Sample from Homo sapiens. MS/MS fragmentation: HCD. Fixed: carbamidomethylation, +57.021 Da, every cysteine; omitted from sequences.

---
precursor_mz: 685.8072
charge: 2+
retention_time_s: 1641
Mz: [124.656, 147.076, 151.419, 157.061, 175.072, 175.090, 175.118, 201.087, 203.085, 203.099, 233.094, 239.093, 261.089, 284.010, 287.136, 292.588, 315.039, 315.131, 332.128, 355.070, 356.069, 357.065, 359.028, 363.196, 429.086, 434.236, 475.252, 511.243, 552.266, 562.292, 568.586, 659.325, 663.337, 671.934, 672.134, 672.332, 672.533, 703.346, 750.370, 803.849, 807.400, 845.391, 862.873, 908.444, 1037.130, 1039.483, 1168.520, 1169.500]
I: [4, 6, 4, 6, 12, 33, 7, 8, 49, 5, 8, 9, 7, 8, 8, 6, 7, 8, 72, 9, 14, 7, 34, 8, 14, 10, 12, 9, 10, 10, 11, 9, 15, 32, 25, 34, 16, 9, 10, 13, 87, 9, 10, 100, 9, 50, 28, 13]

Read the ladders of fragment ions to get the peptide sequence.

The neutral mass of the precursor (m/z 685.8072, 2+) is 1369.600 Da.

y-ion series, C-terminus onward, starting at 19.018 (water plus a proton):
y1 175.118: +156.100 = R
y3 363.196: +188.078 = perhaps G + M, or S + T (order unknown)
y4 434.236: +71.040 = A
y5 562.292: +128.056 = Q
y6 663.337: +101.045 = T
y7 750.370: +87.033 = S
y8 807.400: +57.030 = G
y9 908.444: +101.044 = T
y10 1039.483: +131.039 = M
y11 1168.520: +129.037 = E
Subtract the last y ion from the whole peptide (MH+): 202.09 = perhaps A + M, or T + T (order unknown)

b ladder, starting at 1.007 for a proton, read from the N-terminus:
b2 203.085: +202.078 = perhaps A + M, or D + S, or T + T (order unknown)
b3 332.128: +129.043 = E

The steps fix (202.078 Da)EMTGSTQA(188.078 Da)R, where a mass stands for residues that they leave open.

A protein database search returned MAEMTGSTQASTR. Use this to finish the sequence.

202.078: MA, 202.078 by calculation
188.078: ST, 188.080 by calculation
The whole peptide comes to 1369.597 Da, against 1369.600 measured.

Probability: 0.99
Ions assigned: 175.118: y1, 363.196: y3, 434.236: y4, 562.292: y5, 663.337: y6, 750.370: y7, 807.400: y8, 908.444: y9, 1039.483: y10, 1168.520: y11, 203.085: b2, 332.128: b3, 511.243: y10-H2O^2, 175.090: a2, 201.087: int. AE, 233.094: int. MT, 261.089: int. EM, 287.136: int. QAS